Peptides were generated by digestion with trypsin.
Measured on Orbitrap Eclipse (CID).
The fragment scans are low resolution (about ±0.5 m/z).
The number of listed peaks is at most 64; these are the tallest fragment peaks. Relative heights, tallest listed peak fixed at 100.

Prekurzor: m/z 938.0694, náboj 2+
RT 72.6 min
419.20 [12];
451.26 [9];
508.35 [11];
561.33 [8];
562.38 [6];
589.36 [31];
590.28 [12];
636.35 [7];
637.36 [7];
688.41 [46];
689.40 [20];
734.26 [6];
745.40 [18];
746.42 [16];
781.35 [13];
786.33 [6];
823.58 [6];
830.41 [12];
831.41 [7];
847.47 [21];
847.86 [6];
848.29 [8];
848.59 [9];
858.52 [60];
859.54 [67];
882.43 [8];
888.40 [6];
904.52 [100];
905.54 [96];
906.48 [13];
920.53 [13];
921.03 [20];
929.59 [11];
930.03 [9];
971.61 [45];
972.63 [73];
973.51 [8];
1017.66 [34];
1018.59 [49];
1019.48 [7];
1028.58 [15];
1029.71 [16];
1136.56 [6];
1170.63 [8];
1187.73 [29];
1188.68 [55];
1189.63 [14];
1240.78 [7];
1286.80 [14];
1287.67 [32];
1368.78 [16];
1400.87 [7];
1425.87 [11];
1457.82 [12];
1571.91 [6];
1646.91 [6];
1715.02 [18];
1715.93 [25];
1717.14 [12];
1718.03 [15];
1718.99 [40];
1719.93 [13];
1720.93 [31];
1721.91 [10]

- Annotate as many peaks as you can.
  {"904.52": "y7", "858.52": "b6", "688.41": "b4", "971.61": "b7", "1017.66": "y8", "589.36": "b3", "1187.73": "y10", "847.47": "y6", "689.40": "b4+i", "745.40": "b5", "1028.58": "b8", "1286.80": "y11", "419.20": "b1", "830.41": "y6-NH3 or a6", "590.28": "b3+i", "508.35": "y2", "930.03": "p-NH3^2", "451.26": "y1", "561.33": "a3 or y3-H2O", "1170.63": "y10-NH3", "636.35": "y4"}

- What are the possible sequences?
  [TMTpro]-NGIVGIIGPNGAGK[TMTpro]
Estimated confidence: almost certain

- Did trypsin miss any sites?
  The peptide contains none.

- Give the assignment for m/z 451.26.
  m/z 451.26 is identified as y1, representing the last residue (K), charge 1+.

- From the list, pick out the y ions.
  y1, y2, y4, y6, y7, y8, y10 and y11.

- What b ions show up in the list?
  b1, b3, b4, b5, b6, b7 and b8.